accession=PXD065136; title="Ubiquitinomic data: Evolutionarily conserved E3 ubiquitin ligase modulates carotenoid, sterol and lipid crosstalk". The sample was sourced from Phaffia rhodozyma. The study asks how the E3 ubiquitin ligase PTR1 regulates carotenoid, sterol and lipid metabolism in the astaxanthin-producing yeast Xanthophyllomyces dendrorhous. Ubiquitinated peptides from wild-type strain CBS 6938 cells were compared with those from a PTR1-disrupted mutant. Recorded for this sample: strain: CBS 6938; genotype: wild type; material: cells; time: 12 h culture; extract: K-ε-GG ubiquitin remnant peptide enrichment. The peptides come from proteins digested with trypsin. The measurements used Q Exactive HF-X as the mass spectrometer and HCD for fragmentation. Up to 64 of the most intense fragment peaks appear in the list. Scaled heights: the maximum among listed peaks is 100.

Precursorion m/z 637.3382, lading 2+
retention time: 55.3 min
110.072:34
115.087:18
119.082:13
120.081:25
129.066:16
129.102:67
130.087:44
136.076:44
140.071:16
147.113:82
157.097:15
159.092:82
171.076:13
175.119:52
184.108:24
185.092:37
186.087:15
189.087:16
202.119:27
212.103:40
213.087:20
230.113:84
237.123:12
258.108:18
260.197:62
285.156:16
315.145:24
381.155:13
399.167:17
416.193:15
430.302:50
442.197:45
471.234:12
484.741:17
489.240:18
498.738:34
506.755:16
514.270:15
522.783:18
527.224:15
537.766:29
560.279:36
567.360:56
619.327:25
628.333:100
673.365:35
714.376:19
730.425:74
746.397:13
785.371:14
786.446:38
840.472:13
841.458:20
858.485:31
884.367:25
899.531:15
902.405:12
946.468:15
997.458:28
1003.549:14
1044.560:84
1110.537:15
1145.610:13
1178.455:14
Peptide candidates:
#1 QTWQYHGIIK	99%
Molecular formula: C60H88N16O15; Monoisotopic mass: 1272.6615 Da; Cleavages seen: 8 of 9; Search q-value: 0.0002; Species: Phaffia rhodozyma
Identified fragments: {"precursor-H2O^2": 628.333, "b(2)": 230.113, "y(8)": 1044.560, "y(1)": 147.113, "Imm-W": 159.092, "y(6)": 730.425, "y(1)-H2O": 129.102, "y(2)": 260.197, "y(5)": 567.360, "y(4)": 430.302, "b(7)-H2O^2": 442.197, "y(1)-NH3": 130.087, "Imm-Y": 136.076, "b(2)-H2O": 212.103, "Imm-H": 110.072, "b(8)-H2O^2": 498.738, "y(7)": 858.485, "b(8)-NH3": 997.458, "a(2)": 202.119, "b(7)-NH3": 884.367, "WQ internal": 315.145, "y(7)-NH3": 841.458, "b(2)-NH3": 213.087, "y(8)^2": 522.783, "b(3)-NH3": 399.167, "b(4)-NH3": 527.224, "y(8)-NH3^2": 514.270, "b(3)": 416.193, "b(9)-NH3": 1110.537, "y(9)": 1145.610, "YHGI internal": 471.234}